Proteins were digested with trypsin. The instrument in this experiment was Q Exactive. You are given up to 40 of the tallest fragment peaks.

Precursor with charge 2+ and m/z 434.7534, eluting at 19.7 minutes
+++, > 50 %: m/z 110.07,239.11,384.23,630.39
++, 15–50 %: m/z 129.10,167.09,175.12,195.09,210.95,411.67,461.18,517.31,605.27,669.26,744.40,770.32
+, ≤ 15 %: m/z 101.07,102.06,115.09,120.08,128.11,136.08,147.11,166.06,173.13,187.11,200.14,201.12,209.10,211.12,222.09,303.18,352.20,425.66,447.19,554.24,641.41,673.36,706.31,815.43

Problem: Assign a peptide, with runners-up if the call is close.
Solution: {"THLQTLR": "98%"}

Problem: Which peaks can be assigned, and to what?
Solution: immonium Q = 101.07; immonium H = 110.07; y1 = 175.12; a2 = 211.12; b2 = 239.11; b3 = 352.20; y6 2+ = 384.23; y4 = 517.31; y5 = 630.39

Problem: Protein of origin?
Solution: Nucleoside-triphosphatase 2 (NTP1, Q27895), residues 47 to 53.

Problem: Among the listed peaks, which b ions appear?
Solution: b2 and b3.